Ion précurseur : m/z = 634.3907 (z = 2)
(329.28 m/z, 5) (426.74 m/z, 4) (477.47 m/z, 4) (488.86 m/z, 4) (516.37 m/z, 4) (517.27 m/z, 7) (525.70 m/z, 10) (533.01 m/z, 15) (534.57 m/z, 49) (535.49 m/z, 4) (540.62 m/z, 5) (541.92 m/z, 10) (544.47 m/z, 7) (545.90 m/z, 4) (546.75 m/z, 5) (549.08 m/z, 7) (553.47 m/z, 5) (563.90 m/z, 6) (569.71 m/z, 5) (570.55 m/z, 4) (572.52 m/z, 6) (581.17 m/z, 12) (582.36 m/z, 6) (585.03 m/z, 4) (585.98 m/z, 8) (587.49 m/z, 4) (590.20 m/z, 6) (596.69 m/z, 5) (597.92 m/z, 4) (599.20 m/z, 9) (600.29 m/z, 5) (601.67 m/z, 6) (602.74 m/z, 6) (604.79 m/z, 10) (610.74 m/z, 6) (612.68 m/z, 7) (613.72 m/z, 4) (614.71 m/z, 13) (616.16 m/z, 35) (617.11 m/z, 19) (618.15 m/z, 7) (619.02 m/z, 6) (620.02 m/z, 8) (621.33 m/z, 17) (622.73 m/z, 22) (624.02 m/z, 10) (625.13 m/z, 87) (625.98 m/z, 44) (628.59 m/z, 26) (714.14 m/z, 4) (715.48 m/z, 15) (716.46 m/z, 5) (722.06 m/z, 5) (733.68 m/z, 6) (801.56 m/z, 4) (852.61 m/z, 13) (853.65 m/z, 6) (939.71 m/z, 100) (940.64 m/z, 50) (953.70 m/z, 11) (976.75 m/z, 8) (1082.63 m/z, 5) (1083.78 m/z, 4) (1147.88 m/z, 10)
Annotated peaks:
- 329.28: b3+
- 534.57: y10++
- 625.13: prec-H2O++
- 628.59: y6+
- 939.71: y9+
- 940.64: y9+ isotope
Candidates, best first:
- VTKPTIPATIAR (confidence 90%)
PTMs: none
Molecular formula: C57H102N16O16
Calculated mass: 1266.7660 Da
Precursor mass error: +0.7 ppm
Intensity explained: 39%
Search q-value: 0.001
Measured neutral mass: 1266.767 Da
Order not shown by the fragments: V1-T2, P4-I6, P7-R12

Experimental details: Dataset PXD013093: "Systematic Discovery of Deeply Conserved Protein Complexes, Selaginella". Material from Selaginella moellendorffii was analysed. Conditions of this sample: run type: fraction series; material: green tissue; extract: native protein extract, size exclusion chromatography; fraction: SEC fraction 04. Protease used: trypsin. Which instrument? Orbitrap Fusion Lumos. Fragment masses are of low resolution, good to about 0.5 m/z.